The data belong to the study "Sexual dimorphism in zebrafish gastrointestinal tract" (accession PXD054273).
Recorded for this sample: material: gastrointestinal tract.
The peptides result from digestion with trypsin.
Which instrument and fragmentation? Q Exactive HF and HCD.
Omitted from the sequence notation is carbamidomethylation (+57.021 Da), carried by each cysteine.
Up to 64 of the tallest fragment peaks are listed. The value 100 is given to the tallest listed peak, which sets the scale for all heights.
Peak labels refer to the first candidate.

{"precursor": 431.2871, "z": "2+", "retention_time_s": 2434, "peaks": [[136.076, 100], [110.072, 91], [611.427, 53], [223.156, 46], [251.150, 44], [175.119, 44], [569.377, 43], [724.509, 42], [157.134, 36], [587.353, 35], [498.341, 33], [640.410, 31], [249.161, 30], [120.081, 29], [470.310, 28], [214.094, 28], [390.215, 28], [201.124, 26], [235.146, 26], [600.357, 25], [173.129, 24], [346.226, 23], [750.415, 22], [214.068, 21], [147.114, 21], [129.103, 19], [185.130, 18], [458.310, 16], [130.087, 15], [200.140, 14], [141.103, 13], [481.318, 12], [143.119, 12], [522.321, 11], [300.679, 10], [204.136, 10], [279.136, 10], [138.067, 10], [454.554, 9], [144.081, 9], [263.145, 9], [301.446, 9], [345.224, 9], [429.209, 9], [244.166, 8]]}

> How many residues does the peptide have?
Its length is 7 residues.

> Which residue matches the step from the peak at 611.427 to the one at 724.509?
Here the gap is 113.082, a match for leucine or isoleucine (L/I) with its residue mass of 113.084.

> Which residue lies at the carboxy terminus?
R = arginine.

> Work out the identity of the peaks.
175.119 (y1), 498.341 (y4), 611.427 (y5), 724.509 (y6), 251.150 (b2), 481.318 (y4-NH3), 346.226 (b3-H2O), 223.156 (a2), 110.072 (imm. H)

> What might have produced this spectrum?
HLLPIIR [0.90]